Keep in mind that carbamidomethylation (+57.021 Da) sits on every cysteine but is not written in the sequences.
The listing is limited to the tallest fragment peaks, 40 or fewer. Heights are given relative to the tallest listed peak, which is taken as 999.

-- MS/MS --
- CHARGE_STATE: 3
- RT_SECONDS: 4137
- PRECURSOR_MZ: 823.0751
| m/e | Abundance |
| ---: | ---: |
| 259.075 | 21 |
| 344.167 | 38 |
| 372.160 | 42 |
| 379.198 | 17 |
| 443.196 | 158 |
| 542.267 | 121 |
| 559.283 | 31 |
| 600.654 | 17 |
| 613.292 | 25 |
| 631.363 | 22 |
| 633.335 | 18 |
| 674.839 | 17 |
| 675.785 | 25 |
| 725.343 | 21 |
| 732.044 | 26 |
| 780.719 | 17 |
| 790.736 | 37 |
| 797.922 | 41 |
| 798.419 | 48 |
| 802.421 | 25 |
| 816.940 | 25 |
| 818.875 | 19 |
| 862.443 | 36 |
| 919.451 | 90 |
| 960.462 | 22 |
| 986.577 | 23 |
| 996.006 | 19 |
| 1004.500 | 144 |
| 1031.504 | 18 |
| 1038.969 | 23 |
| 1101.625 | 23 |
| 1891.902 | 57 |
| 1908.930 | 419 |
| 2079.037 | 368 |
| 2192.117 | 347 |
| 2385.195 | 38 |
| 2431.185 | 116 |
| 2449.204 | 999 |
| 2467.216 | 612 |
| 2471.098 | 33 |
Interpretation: QM(+15.99)IAVADENQNHNLELEEILK - 90%
PTMs: oxidation on M2; Calculated monoisotopic mass: 2466.2061 Da; Error: -1.0 ppm; Matched intensity: 59%; Precursor neutral mass: 2466.203 Da; Order not fixed by the main ion series: Q1-M2, D7-N13, L14-L16, E17-K21
Assigned peaks:
mz,ion
259.075,b2-NH3
372.160,b3-NH3
443.196,b4-NH3
542.267,b5-NH3
631.363,y5
675.785,b12-NH3++
919.451,y15++
986.577,y8
1004.500,y17++
1031.504,y18-NH3++
1038.969,b18-H2O++
1891.902,y16-NH3
1908.930,y16
2079.037,y18
2192.117,y19
2467.216,p

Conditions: Proteins were subjected to digestion with trypsin. Note that the instrument was timsTOF Pro.